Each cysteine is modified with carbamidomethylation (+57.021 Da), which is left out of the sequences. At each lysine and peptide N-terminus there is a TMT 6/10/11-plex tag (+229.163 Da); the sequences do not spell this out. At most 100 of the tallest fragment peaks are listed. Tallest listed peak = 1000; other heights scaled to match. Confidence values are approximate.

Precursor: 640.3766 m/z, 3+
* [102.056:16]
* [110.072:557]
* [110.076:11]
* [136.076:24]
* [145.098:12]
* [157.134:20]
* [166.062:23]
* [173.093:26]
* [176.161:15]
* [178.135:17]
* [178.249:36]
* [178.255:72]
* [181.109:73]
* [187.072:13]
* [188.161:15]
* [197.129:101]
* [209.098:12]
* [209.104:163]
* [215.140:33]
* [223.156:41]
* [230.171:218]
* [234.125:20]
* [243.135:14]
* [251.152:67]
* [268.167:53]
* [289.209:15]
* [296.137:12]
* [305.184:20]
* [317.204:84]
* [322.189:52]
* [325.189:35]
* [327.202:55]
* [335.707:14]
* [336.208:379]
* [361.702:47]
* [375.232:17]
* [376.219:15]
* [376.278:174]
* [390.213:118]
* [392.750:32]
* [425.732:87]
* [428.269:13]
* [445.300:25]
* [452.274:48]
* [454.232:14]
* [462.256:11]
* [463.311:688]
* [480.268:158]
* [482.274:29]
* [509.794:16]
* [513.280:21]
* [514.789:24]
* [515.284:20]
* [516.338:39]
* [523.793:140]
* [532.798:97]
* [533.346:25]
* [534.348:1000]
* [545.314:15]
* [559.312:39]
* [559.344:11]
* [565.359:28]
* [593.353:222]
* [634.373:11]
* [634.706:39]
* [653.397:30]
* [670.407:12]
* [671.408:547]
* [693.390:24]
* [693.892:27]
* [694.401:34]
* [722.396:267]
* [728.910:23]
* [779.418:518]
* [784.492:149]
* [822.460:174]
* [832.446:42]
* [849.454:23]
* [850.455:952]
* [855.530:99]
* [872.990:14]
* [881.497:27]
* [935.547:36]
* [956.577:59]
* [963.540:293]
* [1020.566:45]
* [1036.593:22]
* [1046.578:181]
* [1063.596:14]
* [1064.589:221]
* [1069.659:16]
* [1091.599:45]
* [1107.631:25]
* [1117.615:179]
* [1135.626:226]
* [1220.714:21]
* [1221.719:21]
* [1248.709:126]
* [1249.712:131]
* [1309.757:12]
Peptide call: SYLEGALTALHASK
Confidence: 0.99
Elemental formula: C81[13C]8H145N19[15N]2O25; Source protein: IstB domain protein ATP-binding protein (Dhaf_2785, B8FX90); Position in protein: 100-113; Order taken from the database: none
Ions assigned: 102.056 is Imm-E, 110.072 is Imm-H, 136.076 is Imm-Y, 145.098 is TA-CO internal, 173.093 is TA internal, 181.109 is HA-CO internal, 187.072 is EG internal, 197.129 is LT-H2O internal, 209.104 is HA internal, 215.140 is LT internal, 223.156 is y2-H2O^2, 230.171 is cleaved tag, 243.135 is LE internal, 251.152 is LH internal, 289.209 is a1, 296.137 is HAS internal, 317.204 is b1, 322.189 is ALH internal, 327.202 is y4-H2O^2, 336.208 is y4^2, 376.278 is y1, 392.750 is y5^2, 428.269 is y6^2, 445.300 is y2-H2O, 452.274 is a2, 462.256 is b2-H2O, 463.311 is y2, 480.268 is b2, 516.338 is y3-H2O, 534.348 is y3, 565.359 is a3, 593.353 is b3, 634.373 is parent-H2O^3, 634.706 is parent-NH3^3, 653.397 is y4-H2O, 671.408 is y4, 693.390 is b11^2, 693.892 is b11^2 isotope, 694.401 is a4, 722.396 is b4, 728.910 is b12^2, 779.418 is b5, 784.492 is y5, 822.460 is a6, 832.446 is b6-H2O, 850.455 is b6, 855.530 is y6, 935.547 is a7, 956.577 is y7, 963.540 is b7, 1036.593 is a8, 1046.578 is b8-H2O, 1064.589 is b8, 1069.659 is y8, 1107.631 is a9, 1117.615 is b9-H2O, 1135.626 is b9, 1220.714 is a10, 1221.719 is a10 isotope, 1248.709 is b10, 1249.712 is b10 isotope

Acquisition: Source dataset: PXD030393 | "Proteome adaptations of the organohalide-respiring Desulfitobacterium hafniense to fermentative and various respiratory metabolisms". The analysed material came from Desulfitobacterium hafniense DCB-2. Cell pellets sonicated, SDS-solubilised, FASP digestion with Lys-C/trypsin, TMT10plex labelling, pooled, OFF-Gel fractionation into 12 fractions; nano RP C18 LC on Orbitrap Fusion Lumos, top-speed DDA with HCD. Sample conditions: strain: DCB-2; material: cells; extract: OFF-Gel peptide fraction; fraction: 09. The protein sample was treated with trypsin for digestion. Instrument and fragmentation method: Orbitrap Fusion Lumos, HCD.